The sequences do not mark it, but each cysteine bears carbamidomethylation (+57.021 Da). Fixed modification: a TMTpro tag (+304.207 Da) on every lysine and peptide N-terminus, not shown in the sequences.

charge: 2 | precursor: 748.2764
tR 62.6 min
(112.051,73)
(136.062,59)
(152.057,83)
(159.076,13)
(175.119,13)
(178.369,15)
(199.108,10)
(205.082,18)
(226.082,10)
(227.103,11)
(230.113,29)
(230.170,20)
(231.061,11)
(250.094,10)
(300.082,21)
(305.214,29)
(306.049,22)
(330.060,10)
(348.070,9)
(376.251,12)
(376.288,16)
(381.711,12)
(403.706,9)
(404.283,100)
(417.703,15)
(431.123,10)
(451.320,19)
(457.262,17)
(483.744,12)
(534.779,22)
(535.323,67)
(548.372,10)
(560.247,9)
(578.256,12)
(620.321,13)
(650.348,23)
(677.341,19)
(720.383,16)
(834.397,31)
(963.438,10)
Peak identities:
205.082,y2
305.214,whole tag
376.288,a1
404.283,b1
535.323,b2
650.348,b3
834.397,b5-H3PO4
963.438,b6-H3PO4
Best candidate: VMDS(+79.97)DEDDAD, 99%
Elemental formula: C49[13C]7H88N11[15N]2O30PS; Error: -0.8 ppm; Protein: Programmed cell death protein 5 (Pdcd5, P56812); Taxon: Mus musculus; Peptide ends: one end was not made by the enzyme; Order not fixed by the main ion series: S4-D8, A9-D10

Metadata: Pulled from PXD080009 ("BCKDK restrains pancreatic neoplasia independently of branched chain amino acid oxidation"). The sample under study is from Mus musculus. Experimental condition: material: pancreas tissue; extract: phosphopeptide enrichment (Fe-NTA). Enzyme used for proteolysis: trypsin. The spectra come from Orbitrap Fusion Lumos, and fragmentation was by HCD.